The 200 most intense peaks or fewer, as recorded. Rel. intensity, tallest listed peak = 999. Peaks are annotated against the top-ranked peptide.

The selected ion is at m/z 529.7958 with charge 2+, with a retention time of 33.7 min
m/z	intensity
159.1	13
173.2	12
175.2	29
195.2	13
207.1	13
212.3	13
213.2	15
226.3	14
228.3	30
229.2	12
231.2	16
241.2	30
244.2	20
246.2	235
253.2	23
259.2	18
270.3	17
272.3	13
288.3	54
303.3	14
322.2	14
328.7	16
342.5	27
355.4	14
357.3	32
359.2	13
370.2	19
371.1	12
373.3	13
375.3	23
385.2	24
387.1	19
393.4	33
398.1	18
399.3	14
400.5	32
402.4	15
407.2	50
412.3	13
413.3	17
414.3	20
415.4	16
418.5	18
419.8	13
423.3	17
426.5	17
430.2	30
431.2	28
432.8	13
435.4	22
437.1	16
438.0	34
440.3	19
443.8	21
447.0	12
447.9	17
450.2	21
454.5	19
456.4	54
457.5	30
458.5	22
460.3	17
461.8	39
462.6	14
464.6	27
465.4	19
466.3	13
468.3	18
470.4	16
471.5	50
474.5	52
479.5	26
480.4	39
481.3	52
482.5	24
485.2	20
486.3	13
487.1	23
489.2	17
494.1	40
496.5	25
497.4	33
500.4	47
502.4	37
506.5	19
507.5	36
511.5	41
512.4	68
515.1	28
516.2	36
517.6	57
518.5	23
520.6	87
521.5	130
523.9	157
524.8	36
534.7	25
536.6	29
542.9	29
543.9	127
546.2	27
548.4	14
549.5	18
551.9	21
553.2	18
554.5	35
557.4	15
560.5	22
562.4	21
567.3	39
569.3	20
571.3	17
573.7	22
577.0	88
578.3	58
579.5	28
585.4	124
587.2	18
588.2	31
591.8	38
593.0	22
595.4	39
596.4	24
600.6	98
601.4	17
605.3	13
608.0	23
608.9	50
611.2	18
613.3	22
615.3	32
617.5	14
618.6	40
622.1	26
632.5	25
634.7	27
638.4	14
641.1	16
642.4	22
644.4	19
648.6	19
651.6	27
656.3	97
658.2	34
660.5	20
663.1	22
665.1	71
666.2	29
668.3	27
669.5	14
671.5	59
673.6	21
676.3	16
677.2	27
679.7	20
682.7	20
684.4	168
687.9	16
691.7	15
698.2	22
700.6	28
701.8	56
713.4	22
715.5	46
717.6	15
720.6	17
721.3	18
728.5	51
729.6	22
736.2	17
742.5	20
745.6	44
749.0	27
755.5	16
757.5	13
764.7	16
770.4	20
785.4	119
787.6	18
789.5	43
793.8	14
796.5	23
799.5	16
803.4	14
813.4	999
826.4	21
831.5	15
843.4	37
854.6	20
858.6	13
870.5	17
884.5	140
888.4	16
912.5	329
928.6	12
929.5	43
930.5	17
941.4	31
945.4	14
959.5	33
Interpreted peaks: 246.2 [y2] | 375.3 [y3] | 789.5 [y7] | 585.4 [b5] | 684.4 [b6] | 813.4 [b7] | 912.5 [b8] | 642.4 [y6-H2O] | 253.2 [b2-NH3] | 567.3 [b5-H2O] | 785.4 [a7] | 884.5 [a8] | 520.6 [parent-H2O^2]
Candidates, best first:
* IREGEVEVK, probability 0.99
Mods: none; Calculated monoisotopic mass: 1057.5768 Da; Error: +0.3 ppm; Share of listed intensity explained: 31%; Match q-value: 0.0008; Species: Pogona vitticeps; Residues the ladder does not order: I1-R2, E3-E5

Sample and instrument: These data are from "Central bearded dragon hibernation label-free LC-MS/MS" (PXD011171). Material from Pogona vitticeps was analysed. The proteins underwent trypsin digestion. The measurements were made on Orbitrap Fusion Lumos. MS2 resolution: low (0.5 m/z tolerance).